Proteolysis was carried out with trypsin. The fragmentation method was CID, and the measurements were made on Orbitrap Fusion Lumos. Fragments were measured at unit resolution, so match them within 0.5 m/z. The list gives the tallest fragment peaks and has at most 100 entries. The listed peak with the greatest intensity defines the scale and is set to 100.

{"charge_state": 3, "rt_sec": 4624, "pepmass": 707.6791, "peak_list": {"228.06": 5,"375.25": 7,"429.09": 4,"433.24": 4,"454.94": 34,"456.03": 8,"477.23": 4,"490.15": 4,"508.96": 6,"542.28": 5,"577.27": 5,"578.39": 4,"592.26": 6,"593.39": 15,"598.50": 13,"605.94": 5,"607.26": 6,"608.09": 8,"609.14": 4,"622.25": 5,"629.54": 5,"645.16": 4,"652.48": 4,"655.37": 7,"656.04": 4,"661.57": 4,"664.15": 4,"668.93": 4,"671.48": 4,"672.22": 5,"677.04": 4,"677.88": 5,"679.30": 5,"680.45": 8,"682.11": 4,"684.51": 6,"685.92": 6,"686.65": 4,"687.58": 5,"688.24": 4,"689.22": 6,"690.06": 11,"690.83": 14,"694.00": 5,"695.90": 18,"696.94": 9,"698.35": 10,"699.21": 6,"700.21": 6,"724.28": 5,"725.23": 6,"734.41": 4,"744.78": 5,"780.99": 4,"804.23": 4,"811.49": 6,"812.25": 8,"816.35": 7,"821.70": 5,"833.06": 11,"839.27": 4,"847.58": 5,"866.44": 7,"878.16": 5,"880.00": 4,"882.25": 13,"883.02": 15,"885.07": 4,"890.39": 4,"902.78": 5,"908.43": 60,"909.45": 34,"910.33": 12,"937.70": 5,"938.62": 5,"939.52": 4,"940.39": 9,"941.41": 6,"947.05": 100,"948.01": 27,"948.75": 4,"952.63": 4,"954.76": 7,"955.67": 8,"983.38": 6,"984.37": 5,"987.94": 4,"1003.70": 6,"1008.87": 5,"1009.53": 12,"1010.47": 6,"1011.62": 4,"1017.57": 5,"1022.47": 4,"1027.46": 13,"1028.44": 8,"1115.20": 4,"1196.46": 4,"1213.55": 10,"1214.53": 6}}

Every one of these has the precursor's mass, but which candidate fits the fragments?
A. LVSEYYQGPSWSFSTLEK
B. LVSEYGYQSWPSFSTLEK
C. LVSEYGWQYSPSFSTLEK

B = LVSEYGYQSWPSFSTLEK. Match counts for b and y ions: 10 for A, 14 for B and 10 for C.

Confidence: 0.99
Peak labels: 577.27 = y5, 724.28 = y6, 908.43 = y8, 454.94 = y8^2, 592.26 = b5, 812.25 = b7, 940.39 = b8, 1027.46 = b9, 1213.55 = b10, 890.39 = y8-H2O, 1009.53 = b9-H2O, 598.50 = b10-H2O^2, 909.45 = y8 iso1, 941.41 = b8 iso1, 1010.47 = b9-H2O iso1, 1028.44 = b9 iso1, 1214.53 = b10 iso1